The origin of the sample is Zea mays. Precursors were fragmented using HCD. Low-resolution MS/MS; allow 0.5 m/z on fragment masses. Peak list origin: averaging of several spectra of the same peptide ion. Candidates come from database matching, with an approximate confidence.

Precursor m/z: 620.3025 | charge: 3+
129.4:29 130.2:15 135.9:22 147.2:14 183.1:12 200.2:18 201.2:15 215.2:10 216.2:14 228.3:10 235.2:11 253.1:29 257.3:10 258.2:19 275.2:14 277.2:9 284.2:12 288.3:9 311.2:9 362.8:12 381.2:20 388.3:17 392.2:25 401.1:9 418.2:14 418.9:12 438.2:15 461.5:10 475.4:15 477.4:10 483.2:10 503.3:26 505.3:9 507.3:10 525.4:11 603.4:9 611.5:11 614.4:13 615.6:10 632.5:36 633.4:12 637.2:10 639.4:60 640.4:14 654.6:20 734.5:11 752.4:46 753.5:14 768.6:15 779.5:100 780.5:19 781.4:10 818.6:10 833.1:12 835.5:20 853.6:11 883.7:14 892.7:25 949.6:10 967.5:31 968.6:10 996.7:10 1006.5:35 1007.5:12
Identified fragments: 779.5: y6, 639.4: b6, 752.4: b7, 632.5: y5, 1006.5: y8, 967.5: b9, 253.1: b2, 503.3: y4, 892.7: y7, 835.5: b8-H2O, 381.2: b3, 780.5: y6 iso1, 258.2: y2-NH3, 388.3: y3, 438.2: b4, 275.2: y2, 147.2: y1, 753.5: b7 iso1, 640.4: b6 iso1, 633.4: y5 iso1, 1007.5: y8 iso1, 525.4: b5, 235.2: b2-H2O, 968.6: b9 iso1, 257.3: y2-H2O, 507.3: b5-H2O
Proposed peptide: DHQGSNLTNIFEDIQK
Confidence: 0.99
Competing matches: none close
Formula: C79H123N23O29
Monoisotopic mass: 1857.8857 Da
Backbone bonds with an ion: 14 of 15